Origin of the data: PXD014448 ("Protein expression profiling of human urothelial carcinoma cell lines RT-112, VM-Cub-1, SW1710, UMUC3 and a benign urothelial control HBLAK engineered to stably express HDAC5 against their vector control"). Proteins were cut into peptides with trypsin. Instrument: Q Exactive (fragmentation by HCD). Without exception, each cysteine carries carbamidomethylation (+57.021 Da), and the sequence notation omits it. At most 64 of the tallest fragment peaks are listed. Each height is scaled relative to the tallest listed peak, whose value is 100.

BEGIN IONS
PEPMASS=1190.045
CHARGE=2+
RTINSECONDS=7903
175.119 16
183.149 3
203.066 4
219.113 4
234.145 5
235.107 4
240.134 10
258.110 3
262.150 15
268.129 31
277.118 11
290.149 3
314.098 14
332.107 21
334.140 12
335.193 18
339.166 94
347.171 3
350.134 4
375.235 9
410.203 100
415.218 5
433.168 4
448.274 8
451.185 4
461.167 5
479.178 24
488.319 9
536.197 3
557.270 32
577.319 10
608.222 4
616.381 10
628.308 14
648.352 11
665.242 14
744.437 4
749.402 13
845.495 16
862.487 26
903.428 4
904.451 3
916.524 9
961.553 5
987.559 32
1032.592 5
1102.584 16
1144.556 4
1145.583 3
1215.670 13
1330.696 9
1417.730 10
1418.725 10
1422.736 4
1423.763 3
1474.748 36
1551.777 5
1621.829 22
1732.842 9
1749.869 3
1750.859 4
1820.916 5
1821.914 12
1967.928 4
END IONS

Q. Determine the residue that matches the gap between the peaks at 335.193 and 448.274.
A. The peaks are 113.081 apart, matching leucine or isoleucine (L/I) with residue mass 113.084.

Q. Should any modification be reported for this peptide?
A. Affirmative: acetylation on the N-terminus.

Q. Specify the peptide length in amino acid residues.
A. The peptide has 21 residues.

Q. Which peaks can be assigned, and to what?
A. y2 +SK = 234.145 | y3 +T = 335.193 | y4 +I = 448.274 | y5 +E = 577.319 | y6 +A = 648.352 | y7 +T = 749.402 | y8 +L = 862.487 | y9 +V = 961.553 | y10 +A = 1032.592 | y13 +QDF = 1422.736 | y14 +E = 1551.777 | b3 +[+42.0106]-SSD = 332.107 | b4 +F = 479.178 | b5 +E = 608.222 | b6 +G = 665.242 | b3-H2O = 314.098 | b4-H2O = 461.167 | a4 = 451.185 | int(FEG) = 334.140 | int(SDF) = 350.134 | int(LTAE) = 415.218 | int(YEQD) = 536.197

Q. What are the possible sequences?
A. [+42.0106]-SSDFEGYEQDFAVLTAEITSK, probability 0.99

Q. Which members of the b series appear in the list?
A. b3, b4, b5 and b6.

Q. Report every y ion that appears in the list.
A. y2, y3, y4, y5, y6, y7, y8, y9, y10, y13 and y14.